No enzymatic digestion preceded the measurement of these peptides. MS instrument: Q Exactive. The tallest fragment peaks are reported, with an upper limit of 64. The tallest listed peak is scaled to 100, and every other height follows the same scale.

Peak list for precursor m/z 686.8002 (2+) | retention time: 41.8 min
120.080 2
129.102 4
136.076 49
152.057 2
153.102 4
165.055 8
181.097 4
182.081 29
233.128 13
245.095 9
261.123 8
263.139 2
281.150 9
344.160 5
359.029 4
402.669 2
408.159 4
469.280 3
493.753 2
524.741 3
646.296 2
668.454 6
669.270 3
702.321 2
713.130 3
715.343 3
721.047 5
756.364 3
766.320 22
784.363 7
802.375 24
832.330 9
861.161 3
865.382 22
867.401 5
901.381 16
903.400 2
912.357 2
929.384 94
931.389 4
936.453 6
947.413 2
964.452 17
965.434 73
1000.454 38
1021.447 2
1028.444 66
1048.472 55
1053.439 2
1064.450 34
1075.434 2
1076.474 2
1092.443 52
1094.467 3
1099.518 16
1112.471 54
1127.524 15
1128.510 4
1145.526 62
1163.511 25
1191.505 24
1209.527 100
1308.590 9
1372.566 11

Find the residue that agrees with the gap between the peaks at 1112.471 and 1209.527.
The step is 97.056; proline (P) has residue mass 97.053 and matches it.

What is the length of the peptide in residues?
Length: 10 residues.

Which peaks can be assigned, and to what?
136.076 [imm. Y] | 182.081 [y1] | 233.128 [a2] | 245.095 [int PM(ox)] | 261.123 [b2] | 263.139 [y2-18] | 281.150 [y2] | 344.160 [b3-64] | 408.159 [b3] | 715.343 [y5] | 766.320 [int PM(ox)YSRD] | 784.363 [y6-18] | 802.375 [y6] | 865.382 [b7-64] | 901.381 [a7] | 912.357 [b7-17] | 929.384 [b7] | 947.413 [y7-18] | 965.434 [y7] | 1028.444 [b8-64] | 1048.472 [y8-64] | 1064.450 [a8] | 1092.443 [b8] | 1094.467 [y8-18] | 1112.471 [y8] | 1145.526 [y9-64] | 1191.505 [b9] | 1209.527 [y9]

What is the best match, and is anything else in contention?
- YPM(ox)YSRDYVY	99%

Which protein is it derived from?
StAR-related lipid transfer protein 7, mitochondrial (STARD7, Q9NQZ5), residues 221 to 230.